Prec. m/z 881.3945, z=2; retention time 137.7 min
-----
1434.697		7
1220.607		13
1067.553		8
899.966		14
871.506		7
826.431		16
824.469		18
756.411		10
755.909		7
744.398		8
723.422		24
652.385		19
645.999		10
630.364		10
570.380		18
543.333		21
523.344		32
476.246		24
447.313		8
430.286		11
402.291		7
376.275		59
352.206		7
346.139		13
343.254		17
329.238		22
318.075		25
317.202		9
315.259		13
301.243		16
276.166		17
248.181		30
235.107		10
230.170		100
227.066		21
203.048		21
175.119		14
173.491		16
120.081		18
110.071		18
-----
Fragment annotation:
* 376.28 = y1+
* 523.34 = y2+
* 652.39 = y3+
* 723.42 = y4+
* 824.47 = y5+
* 1067.55 = y7+
* 203.05 = b1+
* 318.08 = b2+
* 120.08 = imm F
* 230.17 = tag ion
First choice: (ac)-C(cam)DFTEDQTAEFK(tmt), probability 0.99
Mods: acetylation on the N-terminus, carbamidomethylation on C1 and a TMT 6/10/11-plex tag on K12
Elemental formula: C73[13C]4H113N16[15N]O28S
Calculated mass: 1760.7766 Da
Precursor mass error: -1.2 ppm
Bonds covered: 8 of 11
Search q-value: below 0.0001
Order not shown by the fragments: F3-E5, D6-Q7
Probably mixed in: (tmt)-VVDSLQTSLDAETR (2+, m/z 881.97): y1+ 175.12, y2+ 276.17, y4+ 476.25, b3+ 543.33, b4+ 630.36, b6+ 871.51, y11+ 1220.61, y13+ 1434.70

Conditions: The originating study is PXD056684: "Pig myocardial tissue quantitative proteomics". Material from Sus scrofa domesticus was analysed. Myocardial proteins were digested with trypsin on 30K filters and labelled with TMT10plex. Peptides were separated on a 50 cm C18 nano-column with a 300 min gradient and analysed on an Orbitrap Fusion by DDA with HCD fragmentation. Protease for the digest: trypsin. The spectra come from Orbitrap Fusion, and fragmentation was by HCD.